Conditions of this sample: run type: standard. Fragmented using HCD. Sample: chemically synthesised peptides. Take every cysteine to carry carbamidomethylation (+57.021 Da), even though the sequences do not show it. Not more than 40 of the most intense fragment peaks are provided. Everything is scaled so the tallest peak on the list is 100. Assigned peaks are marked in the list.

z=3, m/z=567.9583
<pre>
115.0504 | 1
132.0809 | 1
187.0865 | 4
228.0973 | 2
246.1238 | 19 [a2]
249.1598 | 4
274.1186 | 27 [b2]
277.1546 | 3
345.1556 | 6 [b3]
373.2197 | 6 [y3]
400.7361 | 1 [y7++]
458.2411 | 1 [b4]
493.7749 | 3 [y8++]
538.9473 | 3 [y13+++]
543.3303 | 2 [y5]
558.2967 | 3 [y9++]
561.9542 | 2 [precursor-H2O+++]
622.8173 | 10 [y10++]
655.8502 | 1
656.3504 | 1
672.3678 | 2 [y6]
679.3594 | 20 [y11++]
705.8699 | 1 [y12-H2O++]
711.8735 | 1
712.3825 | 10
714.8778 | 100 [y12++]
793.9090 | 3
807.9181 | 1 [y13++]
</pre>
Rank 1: SWALEEWKEGLPTR
ID confidence: 99%
Other contenders: none found
Formula: C78H116N20O23
Precursor mass error: +0.5 ppm
Share of listed intensity explained: 87%
Order not shown by the fragments: G10-L11, P12-R14